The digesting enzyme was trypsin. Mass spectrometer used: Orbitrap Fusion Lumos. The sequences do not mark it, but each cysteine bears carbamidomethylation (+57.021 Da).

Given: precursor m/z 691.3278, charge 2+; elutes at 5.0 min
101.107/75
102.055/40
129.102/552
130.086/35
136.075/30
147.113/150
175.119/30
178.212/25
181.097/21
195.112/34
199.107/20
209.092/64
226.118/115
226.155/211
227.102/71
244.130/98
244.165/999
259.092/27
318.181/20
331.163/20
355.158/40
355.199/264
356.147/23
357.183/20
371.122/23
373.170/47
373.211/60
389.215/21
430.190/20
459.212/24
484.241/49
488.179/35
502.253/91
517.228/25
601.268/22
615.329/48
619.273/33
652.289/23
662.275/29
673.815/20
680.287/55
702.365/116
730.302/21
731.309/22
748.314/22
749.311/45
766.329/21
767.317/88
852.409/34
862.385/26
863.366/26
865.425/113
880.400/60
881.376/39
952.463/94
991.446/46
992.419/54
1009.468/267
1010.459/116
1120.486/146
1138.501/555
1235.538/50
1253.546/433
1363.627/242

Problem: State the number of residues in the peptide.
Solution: The peptide is 12 residues long.

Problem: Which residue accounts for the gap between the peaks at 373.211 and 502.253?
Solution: For a gap of 129.042, the match is glutamate (E), with residue mass 129.043.

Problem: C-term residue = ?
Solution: Lysine, symbol K.

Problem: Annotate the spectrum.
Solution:
y(2)+ 244.17
b(10)+ 1138.50
y(1)-H2O+ 129.10
y(11)+ 1253.55
y(9)+ 1009.47
y(3)-H2O+ 355.20
y(2)-H2O+ 226.16
y(1)+ 147.11
b(10)-H2O+ 1120.49
y(6)+ 702.37
b(2)-H2O+ 226.12
y(7)+ 865.43
b(2)+ 244.13
y(8)+ 952.46
y(4)+ 502.25
b(7)+ 767.32
a(1)+ 101.11
b(2)-NH3+ 227.10
y(3)+ 373.21
b(8)+ 880.40
b(6)+ 680.29
b(9)-NH3+ 992.42
b(11)+ 1235.54
y(4)-H2O+ 484.24
y(5)+ 615.33
b(3)+ 373.17
b(9)-H2O+ 991.45
b(7)-H2O+ 749.31
b(3)-H2O+ 355.16
immonium E 102.06
y(1)-NH3+ 130.09
a(8)+ 852.41
immonium Y 136.08
b(6)-H2O+ 662.28
internal EE 259.09
b(8)-NH3+ 863.37
b(8)-H2O+ 862.39
b(5)+ 517.23
a(6)+ 652.29
b(3)-NH3+ 356.15
b(4)+ 430.19

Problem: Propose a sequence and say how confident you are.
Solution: KDEGSYSLEEPK
Certainty: 99%

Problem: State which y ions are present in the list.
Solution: y1, y2, y3, y4, y5, y6, y7, y8, y9 and y11.

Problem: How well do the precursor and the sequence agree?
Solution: The theoretical value, m/z 691.3277, yields a relative error of +0.1 ppm.